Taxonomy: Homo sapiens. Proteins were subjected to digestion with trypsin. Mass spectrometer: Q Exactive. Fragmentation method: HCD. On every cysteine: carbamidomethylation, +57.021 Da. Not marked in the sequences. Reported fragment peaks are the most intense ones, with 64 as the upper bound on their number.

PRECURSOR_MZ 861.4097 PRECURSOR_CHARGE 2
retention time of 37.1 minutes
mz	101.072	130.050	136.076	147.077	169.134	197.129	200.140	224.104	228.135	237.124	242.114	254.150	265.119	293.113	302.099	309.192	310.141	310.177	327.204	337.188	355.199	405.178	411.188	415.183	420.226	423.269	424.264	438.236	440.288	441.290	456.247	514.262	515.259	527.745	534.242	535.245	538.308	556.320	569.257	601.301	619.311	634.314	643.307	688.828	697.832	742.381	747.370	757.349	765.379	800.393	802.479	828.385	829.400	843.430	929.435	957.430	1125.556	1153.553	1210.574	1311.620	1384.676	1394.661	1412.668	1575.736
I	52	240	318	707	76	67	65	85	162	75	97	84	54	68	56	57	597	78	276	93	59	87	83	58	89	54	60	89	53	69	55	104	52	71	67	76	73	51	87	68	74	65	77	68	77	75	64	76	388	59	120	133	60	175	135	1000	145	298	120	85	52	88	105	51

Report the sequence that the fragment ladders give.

Precursor m/z = 861.4097, charge = 2+, neutral mass = 1720.805 Da.

y series, read from the C-terminus, starting from water plus a proton (19.018):
y1 147.077: +128.059 = Q
y2 310.141: +163.064 = Y
y3 411.188: +101.047 = T
y5 569.257: +158.069 = a gap that fits A + S, or G + T (order open)
y7 765.379: +196.122 = a gap that fits P + V (order open)
Delta mass, final y ion to intact peptide (MH+): 956.43 = unidentified residues

b ions, from the N-terminus, starting at a proton (1.007):
b? 514.262: +513.255 = unidentified residues
b? 643.307: +129.045 = E
b? 757.349: +114.042 = N
b? 828.385: +71.036 = A
b? 957.430: +129.045 = E
b? 1153.553: +196.123 = a gap that fits P + V (order open)
b? 1210.574: +57.021 = G
b? 1311.620: +101.046 = T
b? 1412.668: +101.048 = T
b? 1575.736: +163.068 = Y
Between the last b ion and the whole peptide (MH+ - H2O): 128.07 = Q

What the steps support is (513.255 Da)ENAE(196.123 Da)GTTYQ; they leave the rest open.

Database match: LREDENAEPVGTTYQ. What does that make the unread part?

- LRED: calculated 513.255, observed 513.255
- PV: calculated 196.121, observed 196.123
The whole peptide comes to 1720.790 Da, against 1720.805 measured.

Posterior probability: 0.99
Annotation: 101.072 -> imm Q, 130.050 -> y1-NH3+, 136.076 -> imm Y, 147.077 -> y1+, 169.134 -> internal-PV-CO, 197.129 -> internal-PV, 237.124 -> internal-TY-CO, 254.150 -> internal-PVG, 265.119 -> internal-TY, 293.113 -> y2-NH3+, 310.141 -> y2+, 355.199 -> internal-PVGT, 411.188 -> y3+, 456.247 -> internal-PVGTT, 514.262 -> b4+, 527.745 -> b9++, 569.257 -> y5+, 619.311 -> internal-PVGTTY, 643.307 -> b5+, 697.832 -> b13-H2O++, 747.370 -> y7-H2O+, 757.349 -> b6+, 765.379 -> y7+, 800.393 -> a7+, 828.385 -> b7+, 929.435 -> a8+, 957.430 -> b8+, 1125.556 -> a10+, 1153.553 -> b10+, 1210.574 -> b11+, 1311.620 -> b12+, 1384.676 -> a13+, 1394.661 -> b13-H2O+, 1412.668 -> b13+, 1575.736 -> b14+